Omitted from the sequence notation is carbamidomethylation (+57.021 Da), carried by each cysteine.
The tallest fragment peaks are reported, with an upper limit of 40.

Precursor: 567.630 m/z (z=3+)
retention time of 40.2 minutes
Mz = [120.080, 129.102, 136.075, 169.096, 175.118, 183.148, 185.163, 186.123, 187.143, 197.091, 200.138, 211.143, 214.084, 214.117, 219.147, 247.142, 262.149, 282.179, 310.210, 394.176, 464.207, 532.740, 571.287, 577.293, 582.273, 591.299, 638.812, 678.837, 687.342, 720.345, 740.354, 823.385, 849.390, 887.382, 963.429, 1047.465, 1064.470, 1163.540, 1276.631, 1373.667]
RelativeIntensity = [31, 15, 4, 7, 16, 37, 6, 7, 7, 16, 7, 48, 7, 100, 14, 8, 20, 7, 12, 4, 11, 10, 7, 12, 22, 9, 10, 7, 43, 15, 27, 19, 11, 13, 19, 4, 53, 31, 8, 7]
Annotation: 175.12 -> y1 +R; 591.30 -> y4 +CQK; 720.35 -> y5 +E; 849.39 -> y6 +E; 963.43 -> y7 +N; 1064.47 -> y8 +T; 532.74 -> y8^2; 1163.54 -> y9 +V; 582.27 -> y9^2; 1276.63 -> y10 +L; 638.81 -> y10^2; 1373.67 -> y11 +P; 687.34 -> y11^2; 214.12 -> b2 +VN; 197.09 -> b2-NH3; 186.12 -> a2; 183.15 -> int IP-CO; 211.14 -> int IP; 310.21 -> int PLV
Proposed peptide: VNIPLVTNEECQKR isolated at M+1
Certainty: 0.90
Chemical formula: C71H122N22O24S | Calculated monoisotopic mass: 1698.8723 Da | Share of listed intensity explained: 67% | Protein: Plasma kallikrein (KLKB1, P03952) | Organism: Homo sapiens | Order not shown by the fragments: V1-N2, C11-K13

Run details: Origin (species): Homo sapiens. The sample: material: urine; method: MStern blot, Q Exactive, 75 min gradient, DDA. The digest was prepared with trypsin. MS/MS fragmentation: HCD.